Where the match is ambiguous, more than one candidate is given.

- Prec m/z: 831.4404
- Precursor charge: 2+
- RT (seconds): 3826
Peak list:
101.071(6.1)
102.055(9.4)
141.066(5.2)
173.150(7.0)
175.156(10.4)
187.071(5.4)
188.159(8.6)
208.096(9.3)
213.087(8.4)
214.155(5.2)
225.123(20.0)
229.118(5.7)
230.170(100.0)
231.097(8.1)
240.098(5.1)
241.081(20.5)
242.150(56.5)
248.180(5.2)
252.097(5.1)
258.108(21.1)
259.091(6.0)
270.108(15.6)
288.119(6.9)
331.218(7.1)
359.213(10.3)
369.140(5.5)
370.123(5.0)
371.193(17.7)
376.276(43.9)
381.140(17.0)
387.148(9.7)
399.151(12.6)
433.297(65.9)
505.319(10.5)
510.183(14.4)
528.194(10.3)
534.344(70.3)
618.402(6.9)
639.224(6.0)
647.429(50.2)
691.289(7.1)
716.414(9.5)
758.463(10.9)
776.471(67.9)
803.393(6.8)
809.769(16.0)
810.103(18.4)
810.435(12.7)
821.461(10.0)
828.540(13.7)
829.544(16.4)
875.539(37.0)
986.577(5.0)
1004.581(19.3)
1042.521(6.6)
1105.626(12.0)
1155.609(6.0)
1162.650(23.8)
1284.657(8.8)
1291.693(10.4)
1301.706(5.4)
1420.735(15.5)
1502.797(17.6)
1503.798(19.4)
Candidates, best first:
1. IQEEGTEVELTGK[TMT6plex]: 99%
Mods: a TMT 6/10/11-plex tag on K13
Calculated mass: 1660.8722 Da
Precursor mass error: -3.6 ppm
Explained intensity: 70%
Backbone bonds with an ion: 11 of 12
Source protein: Alpha-2-macroglobulin (A2M, Q7SIH1)
Species: Bos taurus
Neutral mass: 1660.866 Da
Explained peaks:
| m/z | ion |
|---|---|
| 376.276 | y1 |
| 433.297 | y2 |
| 534.344 | y3 |
| 647.429 | y4 |
| 776.471 | y5 |
| 875.539 | y6 |
| 1004.581 | y7 |
| 1105.626 | y8 |
| 1162.650 | y9 |
| 1291.693 | y10 |
| 1420.735 | y11 |
| 242.150 | b2 |
| 371.193 | b3 |
| 758.463 | y5-H2O |
| 986.577 | y7-H2O |
| 225.123 | b2-NH3 |
| 214.155 | a2 |
| 187.071 | EG internal |
| 213.087 | TE-H2O internal |
| 229.118 | EV internal |
| 231.097 | TE internal |
| 240.098 | QE-H2O internal |
| 241.081 | EE-H2O internal |
| 258.108 | QE internal |
| 259.091 | EE internal |
| 270.108 | EGT-H2O internal |
| 288.119 | EGT internal |
| 369.140 | QEE-H2O internal |
| 387.148 | QEE internal |
| 101.071 | immonium Q |
| 102.055 | immonium E |
| 230.170 | intact tag |

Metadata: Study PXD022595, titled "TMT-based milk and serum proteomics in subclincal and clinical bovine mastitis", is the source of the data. Sample organism: Bos taurus. Recorded for this sample: material: serum. Proteins were digested with trypsin. Instrument: Q Exactive.